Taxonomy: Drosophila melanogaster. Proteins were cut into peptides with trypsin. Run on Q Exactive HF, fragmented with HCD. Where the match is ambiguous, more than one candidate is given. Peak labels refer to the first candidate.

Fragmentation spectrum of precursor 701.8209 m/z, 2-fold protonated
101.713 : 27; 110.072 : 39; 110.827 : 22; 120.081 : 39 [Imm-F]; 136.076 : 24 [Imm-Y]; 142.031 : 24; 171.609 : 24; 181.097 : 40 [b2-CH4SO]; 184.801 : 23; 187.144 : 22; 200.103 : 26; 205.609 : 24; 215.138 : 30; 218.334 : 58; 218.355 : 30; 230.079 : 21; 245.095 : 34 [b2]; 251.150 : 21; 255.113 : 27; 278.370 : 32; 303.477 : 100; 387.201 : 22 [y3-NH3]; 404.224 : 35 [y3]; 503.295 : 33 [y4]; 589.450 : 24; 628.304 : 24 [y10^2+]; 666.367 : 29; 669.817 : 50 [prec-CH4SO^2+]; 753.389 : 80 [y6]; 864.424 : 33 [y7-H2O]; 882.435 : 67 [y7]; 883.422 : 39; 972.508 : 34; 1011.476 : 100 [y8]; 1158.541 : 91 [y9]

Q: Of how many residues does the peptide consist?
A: 11 residues.

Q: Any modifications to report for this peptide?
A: Yes, record oxidation on M1.

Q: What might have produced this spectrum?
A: M[Oxidation]PFEESYVTQR
Assignment confidence: firm, 99%

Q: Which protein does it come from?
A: Probable tRNA N6-adenosine threonylcarbamoyltransferase (Tcs3, Q9VV41), residues 324 to 334.